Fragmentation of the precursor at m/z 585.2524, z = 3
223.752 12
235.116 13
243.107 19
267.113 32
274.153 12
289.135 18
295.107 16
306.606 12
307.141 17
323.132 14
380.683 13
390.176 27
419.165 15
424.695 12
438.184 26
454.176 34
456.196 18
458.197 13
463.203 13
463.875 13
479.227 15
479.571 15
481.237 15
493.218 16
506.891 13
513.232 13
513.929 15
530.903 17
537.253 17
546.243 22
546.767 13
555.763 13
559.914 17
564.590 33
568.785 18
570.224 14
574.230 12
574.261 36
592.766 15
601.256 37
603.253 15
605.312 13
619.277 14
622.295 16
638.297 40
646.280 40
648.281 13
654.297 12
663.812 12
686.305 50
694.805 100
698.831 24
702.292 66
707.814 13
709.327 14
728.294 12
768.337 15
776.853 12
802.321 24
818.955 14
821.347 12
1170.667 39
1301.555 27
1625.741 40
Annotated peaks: 267.113 a2, 295.107 b2, 307.141 y2, 390.176 y3-CH4SO, 454.176 y3, 463.203 b4, 574.230 int(PHSDH), 638.297 y5-CH4SO, 646.280 y10^2, 694.805 y11^2, 702.292 y5, 802.321 b7
Proposed peptides:
- M[Oxidation]FAPHSDHITFM[Oxidation]C[Carbamidomethyl]K (99%)
PTMs: oxidation on M1, oxidation on M12 and carbamidomethylation on C13 | Molecular formula: C76H112N20O22S3 | Precursor error: -3.9 ppm | Cleavages seen: 7 of 13 | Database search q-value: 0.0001

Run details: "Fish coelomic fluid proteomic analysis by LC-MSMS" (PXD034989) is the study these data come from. Protease used: trypsin. Mass spectrometer: timsTOF Pro.